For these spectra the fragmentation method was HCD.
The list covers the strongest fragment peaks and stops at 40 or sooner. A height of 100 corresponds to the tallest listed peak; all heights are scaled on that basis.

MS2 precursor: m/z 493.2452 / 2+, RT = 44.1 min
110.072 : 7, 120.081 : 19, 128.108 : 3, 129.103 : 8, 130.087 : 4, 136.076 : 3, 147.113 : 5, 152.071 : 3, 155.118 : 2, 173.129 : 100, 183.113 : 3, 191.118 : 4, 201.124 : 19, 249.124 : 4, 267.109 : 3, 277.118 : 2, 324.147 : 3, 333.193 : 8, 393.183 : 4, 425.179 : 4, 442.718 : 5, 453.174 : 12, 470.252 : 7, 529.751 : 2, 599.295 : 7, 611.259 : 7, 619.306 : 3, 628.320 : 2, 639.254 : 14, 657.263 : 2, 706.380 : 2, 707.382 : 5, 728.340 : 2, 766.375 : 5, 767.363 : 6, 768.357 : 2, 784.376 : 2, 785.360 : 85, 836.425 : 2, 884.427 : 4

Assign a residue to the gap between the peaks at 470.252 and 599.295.
The match is glutamate (E): gap 129.043, residue mass 129.043.

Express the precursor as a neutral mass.
A neutral mass of 984.476 Da follows from (m/z − 1.00728) × 2.

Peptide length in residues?
8 residues.

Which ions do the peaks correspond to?
a2 173.129 | y6 785.360 | b2 201.124 | int. GQ[Deamidated]EH 453.174 | y1-H2O 129.103 | y2 333.193 | imm H 110.072 | y3 470.252 | y4 599.295 | y7++ 442.718 | y1 147.113 | y6++ 393.183 | y7 884.427 | y1-NH3 130.087 | int. EH 267.109 | int. HW 324.147 | b2-H2O 183.113 | y5 728.340

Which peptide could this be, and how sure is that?
- TVGQ[Deamidated]EHWK, 0.99

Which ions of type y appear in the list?
y1, y2, y3, y4, y5, y6 and y7.

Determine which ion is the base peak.
The peak at m/z 173.129 comes from a2, that is, the first 2 residues (TV), charge 1+, minus CO.

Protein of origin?
Sorting nexin-9 (SNX9, Q9Y5X1), residues 418 to 425.